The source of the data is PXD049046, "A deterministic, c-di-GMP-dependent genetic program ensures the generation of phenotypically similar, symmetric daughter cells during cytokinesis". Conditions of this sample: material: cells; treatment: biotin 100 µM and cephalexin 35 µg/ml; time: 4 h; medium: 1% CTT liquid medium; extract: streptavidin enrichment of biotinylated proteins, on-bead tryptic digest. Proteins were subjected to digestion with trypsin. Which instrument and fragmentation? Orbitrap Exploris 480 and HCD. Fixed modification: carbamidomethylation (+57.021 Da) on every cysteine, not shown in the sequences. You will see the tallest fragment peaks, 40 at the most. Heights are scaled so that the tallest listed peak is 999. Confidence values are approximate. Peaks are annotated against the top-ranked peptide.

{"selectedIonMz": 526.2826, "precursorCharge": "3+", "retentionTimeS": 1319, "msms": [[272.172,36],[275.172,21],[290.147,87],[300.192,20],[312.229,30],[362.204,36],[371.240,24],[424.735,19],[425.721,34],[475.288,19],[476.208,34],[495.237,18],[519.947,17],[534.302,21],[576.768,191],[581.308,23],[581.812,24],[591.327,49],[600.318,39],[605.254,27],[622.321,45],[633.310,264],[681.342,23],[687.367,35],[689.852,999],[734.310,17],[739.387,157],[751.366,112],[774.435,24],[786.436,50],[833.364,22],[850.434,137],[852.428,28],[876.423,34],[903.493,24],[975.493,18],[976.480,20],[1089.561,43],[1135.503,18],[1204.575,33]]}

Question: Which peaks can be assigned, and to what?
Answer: 290.147 [y2 +DR], 476.208 [y4 +GE], 605.254 [y5 +E], 833.364 [y7 +VE], 495.237 [y8++ +R], 576.768 [y9++ +Y], 633.310 [y10++ +L], 689.852 [y11++ +L], 739.387 [y12++ +V], 312.229 [b3 +VVL], 1135.503 [y9-NH3], 681.342 [y11-NH3++]

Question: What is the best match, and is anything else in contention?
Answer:
- VVLLYRVEEGEDR (99%)
Apparently also in the isolation window: SLVEM(ox)LSAGK, charge 2, m/z 525.78; its peaks: 275.172 [y3], 300.192 [b3], 362.204 [y4], 475.288 [y5], 622.321 [y6], 751.366 [y7], 850.434 [y8]